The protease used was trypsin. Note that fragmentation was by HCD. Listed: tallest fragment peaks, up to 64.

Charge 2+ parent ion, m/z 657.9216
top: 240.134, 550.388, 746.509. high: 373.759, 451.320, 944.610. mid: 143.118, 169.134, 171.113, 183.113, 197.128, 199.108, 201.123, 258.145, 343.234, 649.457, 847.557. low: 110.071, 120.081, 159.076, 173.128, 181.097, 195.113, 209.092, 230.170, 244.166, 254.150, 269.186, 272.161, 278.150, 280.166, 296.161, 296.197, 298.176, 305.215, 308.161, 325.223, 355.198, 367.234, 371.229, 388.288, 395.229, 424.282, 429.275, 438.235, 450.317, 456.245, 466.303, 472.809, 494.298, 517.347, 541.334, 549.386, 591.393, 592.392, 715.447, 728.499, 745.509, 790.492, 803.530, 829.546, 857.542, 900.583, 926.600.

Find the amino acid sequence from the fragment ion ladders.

From precursor m/z 657.9216 and charge 2+, the neutral mass comes to 1313.829 Da.

Beginning at water plus a proton (19.018), read the y ions from the C-terminus:
y1 451.320: +432.302 = K(+304.21)
y2 550.388: +99.068 = V
y3 649.457: +99.069 = V
y4 746.509: +97.052 = P
y5 847.557: +101.048 = T
y6 944.610: +97.053 = P
What remains between the final y ion and the whole peptide (MH+)? 370.23 = an unread stretch

b series read N-terminus first; origin at a proton (1.007):
b2 201.123: +200.116 = a gap, perhaps L/I + S, or T + V
b3 258.145: +57.022 = G
b4 371.229: +113.084 = L/I

Combined: (200.116 Da)GLPTPVVK(+304.21). These steps give only the mass of each gap. Leu and Ile weigh the same, so both are written L.

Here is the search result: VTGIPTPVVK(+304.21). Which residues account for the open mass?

The gap of 200.116 is VT, calculated 200.116.
Total: 1313.824 Da calculated, 1313.829 Da from the precursor.

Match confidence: very high
Explained peaks:
mz,ion
143.118,int GI-CO
159.076,int TG
169.134,int PV-CO
171.113,int GI
173.128,a2+
181.097,int PT-H2O
183.113,b2-H2O+
197.128,int PV
199.108,int PT
201.123,b2+
240.134,b3-H2O+
254.150,int TGI-H2O
258.145,b3+
272.161,int TGI
278.150,int PTP-H2O
280.166,int TPV-H2O
296.161,int PTP
296.197,int PVV
298.176,int TPV
305.215,intact tag
343.234,a4+
371.229,b4+
395.229,int PTPV
424.282,y5++
451.320,y1+
472.809,y6++
494.298,int PTPVV
550.388,y2+
649.457,y3+
728.499,y4-H2O+
746.509,y4+
829.546,y5-H2O+
847.557,y5+
926.600,y6-H2O+
944.610,y6+